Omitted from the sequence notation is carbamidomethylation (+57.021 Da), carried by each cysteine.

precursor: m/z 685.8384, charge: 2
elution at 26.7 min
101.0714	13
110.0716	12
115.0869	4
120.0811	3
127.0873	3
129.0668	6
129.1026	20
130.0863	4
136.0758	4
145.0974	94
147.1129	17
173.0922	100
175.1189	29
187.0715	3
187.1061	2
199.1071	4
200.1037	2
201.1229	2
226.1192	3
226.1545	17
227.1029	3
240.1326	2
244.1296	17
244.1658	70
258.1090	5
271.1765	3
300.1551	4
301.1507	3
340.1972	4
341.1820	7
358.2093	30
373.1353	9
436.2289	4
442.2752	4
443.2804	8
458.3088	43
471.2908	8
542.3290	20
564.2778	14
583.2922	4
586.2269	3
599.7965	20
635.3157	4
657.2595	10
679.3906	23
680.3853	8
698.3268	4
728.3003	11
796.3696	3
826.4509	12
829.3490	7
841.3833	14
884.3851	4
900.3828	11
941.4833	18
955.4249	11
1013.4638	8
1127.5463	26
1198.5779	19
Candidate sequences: {"TAAGEDFHAINPK": "99%"}
Chemical formula: C60H91N17O20; Monoisotopic mass: 1369.6626 Da; Error: -0.3 ppm; Bonds covered: 12 of 12; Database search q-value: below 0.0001; Taxon: Myxococcus xanthus; Observed mass: 1369.662 Da; Residues whose order the peaks leave open: none
Fragment matches: 101.0714 [int. AG-CO]; 110.0716 [imm(H)]; 120.0811 [imm(F)]; 129.0668 [int. AG]; 129.1026 [y(1)-H2O]; 130.0863 [y(1)-NH3]; 145.0974 [a(2)]; 147.1129 [y(1)]; 173.0922 [b(2)]; 187.0715 [int. GE]; 200.1037 [int. AAG]; 226.1192 [b(3)-H2O]; 226.1545 [y(2)-H2O]; 244.1296 [b(3)]; 244.1658 [y(2)]; 258.1090 [int. AGE]; 301.1507 [b(4)]; 340.1972 [y(6) 2+]; 341.1820 [y(3)-NH3]; 358.2093 [y(3)]; 373.1353 [int. AGED]; 436.2289 [int. HAIN]; 471.2908 [y(4)]; 542.3290 [y(5)]; 564.2778 [y(10) 2+]; 599.7965 [y(11) 2+]; 635.3157 [y(12) 2+]; 679.3906 [y(6)]; 826.4509 [y(7)]; 829.3490 [b(8)]; 900.3828 [b(9)]; 941.4833 [y(8)]; 1013.4638 [b(10)]; 1127.5463 [y(10)]; 1198.5779 [y(11)]

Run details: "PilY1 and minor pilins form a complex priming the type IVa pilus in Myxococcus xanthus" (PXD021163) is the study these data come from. Sample source (organism): Myxococcus xanthus DK 1622. Conditions of this sample: strain: DK1622 derivative. Digest: trypsin. The measurements were made on Q Exactive.